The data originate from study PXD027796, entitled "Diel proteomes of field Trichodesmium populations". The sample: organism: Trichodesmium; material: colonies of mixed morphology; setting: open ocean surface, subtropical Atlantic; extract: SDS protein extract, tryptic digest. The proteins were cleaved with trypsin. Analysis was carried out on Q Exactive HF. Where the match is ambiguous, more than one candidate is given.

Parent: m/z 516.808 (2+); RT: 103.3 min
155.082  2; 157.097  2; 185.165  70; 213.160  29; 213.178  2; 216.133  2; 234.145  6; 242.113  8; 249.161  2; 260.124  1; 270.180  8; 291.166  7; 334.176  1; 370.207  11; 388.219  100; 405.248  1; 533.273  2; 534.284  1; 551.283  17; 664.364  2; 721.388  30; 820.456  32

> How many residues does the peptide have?
Residue count: 10.

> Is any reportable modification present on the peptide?
Nope.

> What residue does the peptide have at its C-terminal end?
That is lysine (K).

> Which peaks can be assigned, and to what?
int(PG) 155.08
int(VG) 157.10
a2 185.17
b2 213.16
y2-H2O 216.13
y2 234.15
int(PGS) 242.11
int(IVG) 270.18
y3 291.17
int(GLY) 334.18
y4-H2O 370.21
y4 388.22
y5-H2O 533.27
y5 551.28
y6 664.36
y7 721.39
y8 820.46

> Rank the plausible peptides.
VIVGLYPGSK (secure, 99%)

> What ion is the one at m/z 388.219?
m/z 388.219, ion y4, the last 4 residues (PGSK), charge 1+.

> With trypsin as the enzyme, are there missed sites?
None present.